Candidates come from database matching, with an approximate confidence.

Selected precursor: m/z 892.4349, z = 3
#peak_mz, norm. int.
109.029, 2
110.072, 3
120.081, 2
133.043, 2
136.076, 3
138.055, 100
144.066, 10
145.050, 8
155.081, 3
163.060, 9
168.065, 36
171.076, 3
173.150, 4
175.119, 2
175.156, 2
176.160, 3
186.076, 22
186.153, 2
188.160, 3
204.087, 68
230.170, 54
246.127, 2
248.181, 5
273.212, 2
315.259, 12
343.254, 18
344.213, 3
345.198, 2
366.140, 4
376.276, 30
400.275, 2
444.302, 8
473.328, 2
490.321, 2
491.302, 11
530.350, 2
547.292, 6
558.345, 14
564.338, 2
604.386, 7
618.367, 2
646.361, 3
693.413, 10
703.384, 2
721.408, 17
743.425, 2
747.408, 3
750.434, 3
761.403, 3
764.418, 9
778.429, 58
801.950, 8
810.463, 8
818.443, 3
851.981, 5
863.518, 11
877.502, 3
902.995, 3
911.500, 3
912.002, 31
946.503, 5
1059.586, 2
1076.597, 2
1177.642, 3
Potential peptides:
  [TMT6plex]-N[Glycan:HexNAc2Hex4]VTAQIC[Carbamidomethyl]IDK[TMT6plex] as its M+1 isotope: probable, 90%
Modifications: a TMT 6/10/11-plex tag on the N-terminus, an N-glycan of composition HexNAc2Hex4 on N1, carbamidomethylation on C7 and a TMT 6/10/11-plex tag on K10
Calculated monoisotopic mass: 2673.2819 Da
Cleavages seen: 8 of 9
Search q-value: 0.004
Protein match: Collagen alpha-1(VI) chain (COL6A1, P12109)
Organism: Homo sapiens
Observed mass: 2674.283 Da (M+1 peak)
Order not shown by the fragments: A4-Q5
Ion assignments:
376.276,y1
491.302,y2
604.386,y3
764.418,y4
877.502,y5
1076.597,y7
1177.642,y8
344.213,b1
743.425,b5
138.055,ox HexNAc fragment
144.066,ox HexNAc fragment
168.065,ox HexNAc-2H2O
186.076,ox HexNAc-H2O
204.087,ox HexNAc
366.140,ox HexHexNAc
810.463,Y0^2
912.002,Y1^2
133.043,imm. C(cam)
230.170,intact tag

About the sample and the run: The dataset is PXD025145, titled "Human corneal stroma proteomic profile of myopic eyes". This sample is of Homo sapiens origin. Sample conditions: run type: fraction series; material: corneal stroma tissue (surgical lenticule); clinical group: myopia; tmt channels: low myopia (3 pools) and high myopia (3 pools); fraction: fraction 8. Protease used: trypsin. Tandem mass spectra were obtained on Q Exactive by means of HCD fragmentation.